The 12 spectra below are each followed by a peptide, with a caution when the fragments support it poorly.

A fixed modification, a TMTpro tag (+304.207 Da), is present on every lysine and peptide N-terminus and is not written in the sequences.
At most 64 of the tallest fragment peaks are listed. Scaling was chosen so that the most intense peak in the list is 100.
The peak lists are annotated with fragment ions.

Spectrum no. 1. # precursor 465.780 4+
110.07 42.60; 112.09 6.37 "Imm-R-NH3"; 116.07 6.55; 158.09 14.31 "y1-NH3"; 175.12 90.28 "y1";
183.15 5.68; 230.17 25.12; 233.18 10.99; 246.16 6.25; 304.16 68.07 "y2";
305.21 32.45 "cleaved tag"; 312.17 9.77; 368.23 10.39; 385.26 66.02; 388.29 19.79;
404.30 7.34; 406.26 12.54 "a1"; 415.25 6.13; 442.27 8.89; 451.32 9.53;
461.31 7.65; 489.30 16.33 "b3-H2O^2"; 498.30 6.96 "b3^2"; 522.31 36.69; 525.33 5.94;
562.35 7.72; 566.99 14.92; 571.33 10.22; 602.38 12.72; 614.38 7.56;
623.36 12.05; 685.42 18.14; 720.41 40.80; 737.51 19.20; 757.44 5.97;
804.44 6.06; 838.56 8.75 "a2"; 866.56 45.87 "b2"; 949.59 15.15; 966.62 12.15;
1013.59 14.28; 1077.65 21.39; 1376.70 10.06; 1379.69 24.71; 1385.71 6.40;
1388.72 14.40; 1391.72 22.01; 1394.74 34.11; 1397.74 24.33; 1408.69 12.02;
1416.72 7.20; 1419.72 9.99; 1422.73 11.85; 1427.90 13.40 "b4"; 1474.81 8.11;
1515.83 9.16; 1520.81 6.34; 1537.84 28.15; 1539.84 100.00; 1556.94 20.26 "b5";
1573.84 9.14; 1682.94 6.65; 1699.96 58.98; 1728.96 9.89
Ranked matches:
  EKEKEER 0.70
Measured neutral mass: 1859.091 Da

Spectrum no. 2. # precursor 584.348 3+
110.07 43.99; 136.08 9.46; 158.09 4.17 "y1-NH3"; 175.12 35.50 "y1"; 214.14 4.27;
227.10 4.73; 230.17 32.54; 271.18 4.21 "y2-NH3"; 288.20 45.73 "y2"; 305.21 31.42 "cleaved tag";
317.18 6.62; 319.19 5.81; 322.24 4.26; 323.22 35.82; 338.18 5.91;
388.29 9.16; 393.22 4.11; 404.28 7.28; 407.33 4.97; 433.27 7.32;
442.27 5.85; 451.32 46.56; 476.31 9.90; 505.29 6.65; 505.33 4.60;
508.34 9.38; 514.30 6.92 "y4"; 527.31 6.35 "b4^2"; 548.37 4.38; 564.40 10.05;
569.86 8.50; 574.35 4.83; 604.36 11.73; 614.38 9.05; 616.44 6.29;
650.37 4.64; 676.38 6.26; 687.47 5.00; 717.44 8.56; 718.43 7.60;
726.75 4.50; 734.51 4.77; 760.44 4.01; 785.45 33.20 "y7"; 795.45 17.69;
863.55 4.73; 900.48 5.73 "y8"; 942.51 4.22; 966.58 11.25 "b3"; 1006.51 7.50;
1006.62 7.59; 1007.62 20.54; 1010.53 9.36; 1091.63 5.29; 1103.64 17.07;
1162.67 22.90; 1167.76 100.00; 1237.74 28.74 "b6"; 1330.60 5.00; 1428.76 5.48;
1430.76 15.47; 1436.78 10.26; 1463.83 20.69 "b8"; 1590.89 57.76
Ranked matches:
  NKDSLAPELR 0.80
Measured neutral mass: 1750.022 Da

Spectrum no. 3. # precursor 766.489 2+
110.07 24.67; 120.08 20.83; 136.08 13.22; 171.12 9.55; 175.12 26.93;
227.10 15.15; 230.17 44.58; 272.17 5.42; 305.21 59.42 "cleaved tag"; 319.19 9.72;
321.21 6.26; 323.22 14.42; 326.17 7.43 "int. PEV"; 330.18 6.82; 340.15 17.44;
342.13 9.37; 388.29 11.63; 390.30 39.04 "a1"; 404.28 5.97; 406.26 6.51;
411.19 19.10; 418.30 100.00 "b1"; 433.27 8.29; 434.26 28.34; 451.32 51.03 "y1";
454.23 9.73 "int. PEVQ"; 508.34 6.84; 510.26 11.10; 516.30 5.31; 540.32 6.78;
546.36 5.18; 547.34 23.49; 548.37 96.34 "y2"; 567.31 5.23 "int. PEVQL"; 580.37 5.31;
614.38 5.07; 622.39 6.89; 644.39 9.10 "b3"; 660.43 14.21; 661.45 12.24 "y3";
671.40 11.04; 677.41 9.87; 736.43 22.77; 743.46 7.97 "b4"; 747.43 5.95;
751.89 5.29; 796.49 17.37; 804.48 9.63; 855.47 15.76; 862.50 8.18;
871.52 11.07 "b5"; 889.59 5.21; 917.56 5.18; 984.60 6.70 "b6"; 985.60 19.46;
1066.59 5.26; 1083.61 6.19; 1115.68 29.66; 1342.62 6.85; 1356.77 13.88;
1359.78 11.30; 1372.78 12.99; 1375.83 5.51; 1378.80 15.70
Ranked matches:
  LPEVQLPK 0.75
Measured neutral mass: 1530.963 Da

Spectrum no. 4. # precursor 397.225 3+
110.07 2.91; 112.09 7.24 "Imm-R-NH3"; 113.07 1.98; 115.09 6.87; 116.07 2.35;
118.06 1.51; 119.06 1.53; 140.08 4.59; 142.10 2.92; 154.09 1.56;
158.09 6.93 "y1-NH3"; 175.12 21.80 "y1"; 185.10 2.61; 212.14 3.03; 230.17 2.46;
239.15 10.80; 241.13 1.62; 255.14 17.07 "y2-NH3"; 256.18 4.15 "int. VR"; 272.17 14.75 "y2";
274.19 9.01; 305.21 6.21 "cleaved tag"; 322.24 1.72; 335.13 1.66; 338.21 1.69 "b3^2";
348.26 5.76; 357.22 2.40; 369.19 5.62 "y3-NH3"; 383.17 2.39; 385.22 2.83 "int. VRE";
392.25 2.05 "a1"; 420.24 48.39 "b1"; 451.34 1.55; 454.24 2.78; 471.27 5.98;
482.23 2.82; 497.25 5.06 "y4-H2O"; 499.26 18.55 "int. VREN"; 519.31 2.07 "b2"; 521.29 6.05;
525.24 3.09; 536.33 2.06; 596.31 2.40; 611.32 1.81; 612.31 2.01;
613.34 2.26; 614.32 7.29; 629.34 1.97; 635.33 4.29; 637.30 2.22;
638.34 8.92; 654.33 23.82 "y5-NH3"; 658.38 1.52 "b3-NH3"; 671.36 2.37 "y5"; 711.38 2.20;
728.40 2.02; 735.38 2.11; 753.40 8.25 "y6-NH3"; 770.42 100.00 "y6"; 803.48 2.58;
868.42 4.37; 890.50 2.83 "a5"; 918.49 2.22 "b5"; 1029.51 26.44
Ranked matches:
  DVRENPR 0.75
Measured neutral mass: 1188.653 Da

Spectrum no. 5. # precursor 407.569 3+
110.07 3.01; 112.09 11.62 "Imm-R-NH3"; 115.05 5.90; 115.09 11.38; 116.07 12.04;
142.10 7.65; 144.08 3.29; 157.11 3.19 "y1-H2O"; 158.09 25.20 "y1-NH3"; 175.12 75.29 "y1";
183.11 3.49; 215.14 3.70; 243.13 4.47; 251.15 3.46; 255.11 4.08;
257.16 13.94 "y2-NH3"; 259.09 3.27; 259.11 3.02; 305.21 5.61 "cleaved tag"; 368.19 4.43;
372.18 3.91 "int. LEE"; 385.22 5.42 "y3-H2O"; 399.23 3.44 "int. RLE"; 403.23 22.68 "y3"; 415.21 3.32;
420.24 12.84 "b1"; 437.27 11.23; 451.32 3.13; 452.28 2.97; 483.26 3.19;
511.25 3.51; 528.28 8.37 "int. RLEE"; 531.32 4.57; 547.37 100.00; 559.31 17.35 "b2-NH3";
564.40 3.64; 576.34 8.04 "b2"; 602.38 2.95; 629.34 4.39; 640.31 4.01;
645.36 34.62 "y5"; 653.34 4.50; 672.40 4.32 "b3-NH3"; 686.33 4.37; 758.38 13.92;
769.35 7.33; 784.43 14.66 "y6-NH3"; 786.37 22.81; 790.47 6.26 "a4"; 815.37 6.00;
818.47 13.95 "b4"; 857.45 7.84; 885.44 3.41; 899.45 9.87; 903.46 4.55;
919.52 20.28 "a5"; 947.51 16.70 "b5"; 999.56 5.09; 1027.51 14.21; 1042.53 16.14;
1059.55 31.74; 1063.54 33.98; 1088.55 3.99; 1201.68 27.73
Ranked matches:
  DRLEEVR 0.70
Measured neutral mass: 1219.685 Da

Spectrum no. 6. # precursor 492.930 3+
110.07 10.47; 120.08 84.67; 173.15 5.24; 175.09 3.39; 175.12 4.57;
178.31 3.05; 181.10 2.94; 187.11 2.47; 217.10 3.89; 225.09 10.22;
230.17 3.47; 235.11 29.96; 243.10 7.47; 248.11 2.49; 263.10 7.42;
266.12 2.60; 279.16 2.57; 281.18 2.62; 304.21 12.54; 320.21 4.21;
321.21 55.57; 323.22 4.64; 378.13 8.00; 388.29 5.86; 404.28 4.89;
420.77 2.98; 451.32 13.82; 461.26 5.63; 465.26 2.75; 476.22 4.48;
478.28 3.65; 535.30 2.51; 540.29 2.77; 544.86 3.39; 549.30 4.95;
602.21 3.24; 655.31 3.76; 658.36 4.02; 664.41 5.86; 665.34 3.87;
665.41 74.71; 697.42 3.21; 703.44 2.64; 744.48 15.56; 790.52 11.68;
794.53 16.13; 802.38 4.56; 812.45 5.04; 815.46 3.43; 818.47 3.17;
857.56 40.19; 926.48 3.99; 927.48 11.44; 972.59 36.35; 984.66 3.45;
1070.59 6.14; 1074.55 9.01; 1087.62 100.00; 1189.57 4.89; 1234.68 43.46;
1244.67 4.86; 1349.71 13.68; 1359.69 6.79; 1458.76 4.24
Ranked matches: none found
Measured neutral mass: 1475.768 Da

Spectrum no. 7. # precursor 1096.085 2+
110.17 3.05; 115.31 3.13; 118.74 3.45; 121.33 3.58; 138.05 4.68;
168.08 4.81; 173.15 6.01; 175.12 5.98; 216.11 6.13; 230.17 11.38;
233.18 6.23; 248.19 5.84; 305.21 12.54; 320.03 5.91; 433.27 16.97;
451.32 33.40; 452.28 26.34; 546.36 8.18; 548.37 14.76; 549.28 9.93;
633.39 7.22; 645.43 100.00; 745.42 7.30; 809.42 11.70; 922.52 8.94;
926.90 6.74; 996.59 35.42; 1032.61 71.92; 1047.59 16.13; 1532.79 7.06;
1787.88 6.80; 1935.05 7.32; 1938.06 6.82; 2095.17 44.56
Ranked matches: none found
Measured neutral mass: 2190.155 Da

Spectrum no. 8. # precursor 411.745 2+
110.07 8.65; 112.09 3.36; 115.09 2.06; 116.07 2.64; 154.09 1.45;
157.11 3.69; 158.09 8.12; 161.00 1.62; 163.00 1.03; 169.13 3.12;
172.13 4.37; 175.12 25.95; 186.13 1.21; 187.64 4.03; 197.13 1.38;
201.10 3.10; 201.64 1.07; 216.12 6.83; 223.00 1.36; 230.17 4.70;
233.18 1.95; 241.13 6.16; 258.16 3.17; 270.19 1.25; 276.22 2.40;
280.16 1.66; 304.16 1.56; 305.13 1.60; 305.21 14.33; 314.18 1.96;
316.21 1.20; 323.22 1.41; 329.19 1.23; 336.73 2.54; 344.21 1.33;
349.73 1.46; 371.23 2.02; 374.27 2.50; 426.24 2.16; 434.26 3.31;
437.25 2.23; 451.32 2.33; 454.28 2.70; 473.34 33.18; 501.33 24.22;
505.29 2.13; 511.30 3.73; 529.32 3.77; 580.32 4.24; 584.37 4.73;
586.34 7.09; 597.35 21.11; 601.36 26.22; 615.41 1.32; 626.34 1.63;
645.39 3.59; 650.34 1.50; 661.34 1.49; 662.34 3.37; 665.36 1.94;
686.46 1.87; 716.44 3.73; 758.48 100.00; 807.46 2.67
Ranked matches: unidentified
Measured neutral mass: 821.475 Da

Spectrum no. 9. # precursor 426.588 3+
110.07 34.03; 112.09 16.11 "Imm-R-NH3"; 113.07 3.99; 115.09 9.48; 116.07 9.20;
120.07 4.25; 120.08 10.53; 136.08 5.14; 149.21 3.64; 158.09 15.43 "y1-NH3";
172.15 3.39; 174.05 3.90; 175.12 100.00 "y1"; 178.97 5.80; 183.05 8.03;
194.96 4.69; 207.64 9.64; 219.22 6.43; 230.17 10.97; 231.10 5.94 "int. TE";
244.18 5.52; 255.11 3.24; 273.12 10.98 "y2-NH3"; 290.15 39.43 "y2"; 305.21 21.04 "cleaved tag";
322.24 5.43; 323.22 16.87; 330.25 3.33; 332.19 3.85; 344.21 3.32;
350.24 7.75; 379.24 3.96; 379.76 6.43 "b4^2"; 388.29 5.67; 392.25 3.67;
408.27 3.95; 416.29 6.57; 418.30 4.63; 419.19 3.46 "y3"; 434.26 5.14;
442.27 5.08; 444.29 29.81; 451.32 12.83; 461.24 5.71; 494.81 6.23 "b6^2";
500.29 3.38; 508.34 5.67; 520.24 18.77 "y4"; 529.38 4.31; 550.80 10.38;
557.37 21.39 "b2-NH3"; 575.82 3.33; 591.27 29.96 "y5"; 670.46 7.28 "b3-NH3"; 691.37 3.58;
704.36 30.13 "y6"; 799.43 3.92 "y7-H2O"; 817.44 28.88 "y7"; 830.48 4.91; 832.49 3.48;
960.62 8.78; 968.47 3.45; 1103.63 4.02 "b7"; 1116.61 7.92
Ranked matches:
  RILATEDR 0.99
Calculated mass: 1276.7424 Da | Explained intensity: 53% | Measured neutral mass: 1276.742 Da | Order taken from the database: none

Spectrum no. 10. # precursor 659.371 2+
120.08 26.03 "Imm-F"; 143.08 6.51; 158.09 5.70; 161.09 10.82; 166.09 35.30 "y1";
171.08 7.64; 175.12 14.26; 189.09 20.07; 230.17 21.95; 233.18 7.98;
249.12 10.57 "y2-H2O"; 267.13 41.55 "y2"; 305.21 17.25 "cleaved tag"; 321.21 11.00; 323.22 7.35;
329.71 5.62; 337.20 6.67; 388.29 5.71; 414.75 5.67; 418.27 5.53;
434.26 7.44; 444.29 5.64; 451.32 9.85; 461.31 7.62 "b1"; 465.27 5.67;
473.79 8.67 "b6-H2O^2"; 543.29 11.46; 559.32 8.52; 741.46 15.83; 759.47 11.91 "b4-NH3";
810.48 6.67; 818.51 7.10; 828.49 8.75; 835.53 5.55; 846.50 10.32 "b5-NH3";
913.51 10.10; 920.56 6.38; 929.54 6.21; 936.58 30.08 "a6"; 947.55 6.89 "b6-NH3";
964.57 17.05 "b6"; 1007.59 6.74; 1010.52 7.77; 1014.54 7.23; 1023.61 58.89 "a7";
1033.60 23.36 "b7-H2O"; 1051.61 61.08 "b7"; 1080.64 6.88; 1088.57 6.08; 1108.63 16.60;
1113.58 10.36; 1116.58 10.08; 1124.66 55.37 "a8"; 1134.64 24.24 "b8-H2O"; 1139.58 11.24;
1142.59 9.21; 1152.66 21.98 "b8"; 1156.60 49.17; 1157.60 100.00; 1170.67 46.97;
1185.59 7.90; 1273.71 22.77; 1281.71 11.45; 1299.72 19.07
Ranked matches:
  RLTTSTSTF 0.65
Measured neutral mass: 1316.727 Da

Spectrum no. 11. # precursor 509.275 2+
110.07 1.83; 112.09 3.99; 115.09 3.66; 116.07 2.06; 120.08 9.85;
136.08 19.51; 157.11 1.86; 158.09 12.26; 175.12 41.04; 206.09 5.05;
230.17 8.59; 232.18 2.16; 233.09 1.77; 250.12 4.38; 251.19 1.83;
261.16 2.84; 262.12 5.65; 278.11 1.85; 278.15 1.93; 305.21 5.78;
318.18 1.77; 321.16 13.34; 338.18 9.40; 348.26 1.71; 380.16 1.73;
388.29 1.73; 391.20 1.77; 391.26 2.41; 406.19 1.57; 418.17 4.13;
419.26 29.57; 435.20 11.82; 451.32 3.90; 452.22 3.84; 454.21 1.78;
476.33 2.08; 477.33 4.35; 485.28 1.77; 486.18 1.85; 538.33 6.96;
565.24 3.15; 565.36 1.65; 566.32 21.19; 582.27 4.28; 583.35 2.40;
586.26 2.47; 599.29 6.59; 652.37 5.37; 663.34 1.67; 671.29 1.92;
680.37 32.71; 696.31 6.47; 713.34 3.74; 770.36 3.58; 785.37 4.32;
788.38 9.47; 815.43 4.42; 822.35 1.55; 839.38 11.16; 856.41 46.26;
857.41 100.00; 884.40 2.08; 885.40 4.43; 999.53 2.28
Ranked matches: no confident match
Measured neutral mass: 1016.535 Da

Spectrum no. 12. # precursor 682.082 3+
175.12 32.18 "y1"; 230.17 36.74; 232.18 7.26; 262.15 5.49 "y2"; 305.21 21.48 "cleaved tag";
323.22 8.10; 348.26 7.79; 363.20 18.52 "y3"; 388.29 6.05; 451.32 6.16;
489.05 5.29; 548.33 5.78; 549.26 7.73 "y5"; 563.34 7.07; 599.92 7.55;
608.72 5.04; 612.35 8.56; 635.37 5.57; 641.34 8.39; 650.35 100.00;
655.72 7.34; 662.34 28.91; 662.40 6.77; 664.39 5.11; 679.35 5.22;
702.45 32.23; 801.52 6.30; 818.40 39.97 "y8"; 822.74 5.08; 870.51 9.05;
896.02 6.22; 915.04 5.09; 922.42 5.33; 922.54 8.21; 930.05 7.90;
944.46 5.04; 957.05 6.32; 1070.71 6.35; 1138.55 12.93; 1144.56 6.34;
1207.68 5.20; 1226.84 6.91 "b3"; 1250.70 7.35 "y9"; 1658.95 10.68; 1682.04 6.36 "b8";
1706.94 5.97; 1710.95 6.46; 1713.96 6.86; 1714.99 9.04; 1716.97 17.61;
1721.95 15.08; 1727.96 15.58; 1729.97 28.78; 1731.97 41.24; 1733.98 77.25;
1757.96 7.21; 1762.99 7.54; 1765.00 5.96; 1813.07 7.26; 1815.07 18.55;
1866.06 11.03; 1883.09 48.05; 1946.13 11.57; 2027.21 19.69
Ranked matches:
  GKKPTAGETSR 0.85
Calculated mass: 2043.2258 Da | Explained intensity: 16% | Protein: Membrane-associated guanylate kinase, WW and PDZ domain-containing protein 3 (Magi3, Q9EQJ9) | Measured neutral mass: 2043.224 Da | Order taken from the database: G1-K2, P4-A6, G7-E8

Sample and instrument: Organism: Mus musculus. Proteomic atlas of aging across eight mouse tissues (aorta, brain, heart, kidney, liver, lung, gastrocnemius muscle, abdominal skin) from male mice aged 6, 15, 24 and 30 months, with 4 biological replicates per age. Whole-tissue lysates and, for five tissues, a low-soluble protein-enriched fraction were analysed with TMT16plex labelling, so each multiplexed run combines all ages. The enzyme used for digestion was trypsin. Source instrument: Orbitrap Fusion Lumos.